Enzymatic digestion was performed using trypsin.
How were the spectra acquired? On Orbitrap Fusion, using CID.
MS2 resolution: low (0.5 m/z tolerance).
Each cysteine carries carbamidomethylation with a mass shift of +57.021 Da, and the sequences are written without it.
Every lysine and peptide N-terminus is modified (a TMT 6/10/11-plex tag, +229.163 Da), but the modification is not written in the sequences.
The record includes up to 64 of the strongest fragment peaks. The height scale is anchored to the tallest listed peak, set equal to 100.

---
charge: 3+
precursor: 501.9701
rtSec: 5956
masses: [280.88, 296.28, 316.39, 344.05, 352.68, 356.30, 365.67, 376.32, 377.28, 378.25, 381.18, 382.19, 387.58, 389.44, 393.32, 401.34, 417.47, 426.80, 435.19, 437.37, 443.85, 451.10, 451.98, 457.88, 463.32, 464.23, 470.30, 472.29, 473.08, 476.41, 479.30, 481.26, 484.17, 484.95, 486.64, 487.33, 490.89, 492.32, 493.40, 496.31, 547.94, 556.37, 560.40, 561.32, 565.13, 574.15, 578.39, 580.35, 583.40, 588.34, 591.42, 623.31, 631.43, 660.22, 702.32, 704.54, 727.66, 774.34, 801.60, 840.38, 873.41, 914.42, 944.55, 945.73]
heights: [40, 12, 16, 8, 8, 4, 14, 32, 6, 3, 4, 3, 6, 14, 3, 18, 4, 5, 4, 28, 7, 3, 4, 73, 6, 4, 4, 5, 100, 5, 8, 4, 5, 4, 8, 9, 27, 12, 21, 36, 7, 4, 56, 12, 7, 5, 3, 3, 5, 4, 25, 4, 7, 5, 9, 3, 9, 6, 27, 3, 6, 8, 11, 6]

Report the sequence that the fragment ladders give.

Precursor (3+) at m/z 501.9701: neutral mass 1502.888 Da.

Reading the y ions from the C-terminus, with water plus a proton (19.018) as the start:
y1 376.32: +357.30 = K(+229.16)
y2 463.32: +87.00 = S
y3 560.40: +97.08 = P
y4 631.43: +71.03 = A
Whole peptide (MH+) minus the last y ion: 872.47 = a gap, left open

From the N-terminus, the b series, with one proton (1.007) as its origin:
b 487.33: +486.32 = a mass that would fit A + W, or C(+57.02) + P, or E + Q, or R + T, after taking off the terminal +229.16
b 588.34: +101.01 = T
b 774.34: +186.00 = W
b 873.41: +99.07 = V
b 944.55: +71.14 = A
Delta mass, final b ion to full peptide (MH+ minus water): 541.34 = a gap, left open

From these steps alone: <486.32>TWVAPSK.

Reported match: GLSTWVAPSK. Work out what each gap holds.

Gap 486.32 -> [TMT6plex]-GLS (486.300)
Total: 1502.886 Da calculated, 1502.888 Da from the precursor.

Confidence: 99%
Assignments: 280.88 -> y(3)++, 316.39 -> y(4)++, 365.67 -> y(5)++, 376.32 -> y(1), 377.28 -> y(1) iso1, 437.37 -> b(6)++, 463.32 -> y(2), 473.08 -> b(7)++, 487.33 -> b(3), 496.31 -> p-H2O+++, 560.40 -> y(3), 561.32 -> y(3) iso1, 588.34 -> b(4), 631.43 -> y(4), 774.34 -> b(5), 873.41 -> b(6), 944.55 -> b(7), 945.73 -> b(7) iso1